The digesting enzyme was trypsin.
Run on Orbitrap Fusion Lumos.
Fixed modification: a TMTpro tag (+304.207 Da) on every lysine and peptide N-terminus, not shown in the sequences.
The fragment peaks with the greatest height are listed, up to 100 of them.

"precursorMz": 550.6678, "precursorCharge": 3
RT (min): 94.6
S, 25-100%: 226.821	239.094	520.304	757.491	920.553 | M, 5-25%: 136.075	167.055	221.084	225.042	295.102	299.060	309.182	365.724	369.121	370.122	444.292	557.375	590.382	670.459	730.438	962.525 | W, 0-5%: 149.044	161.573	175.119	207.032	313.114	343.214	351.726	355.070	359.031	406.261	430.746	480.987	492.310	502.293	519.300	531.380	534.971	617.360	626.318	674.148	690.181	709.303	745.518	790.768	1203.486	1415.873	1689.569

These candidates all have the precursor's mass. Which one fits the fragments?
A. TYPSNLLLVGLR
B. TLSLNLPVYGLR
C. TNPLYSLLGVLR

Choice C, TNPLYSLLGVLR. Matches (b and y ions) = 5 for A, 2 for B and 10 for C.

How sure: 99%
Identified fragments:
y1 175.119
y4 444.292
y5 557.375
y6 670.459
y7 757.491
y8 920.553
b1 406.261
b2 520.304
b3 617.360
b4 730.438
b2-H2O 502.293
b6-H2O 962.525
a2 492.310
imm. Y 136.075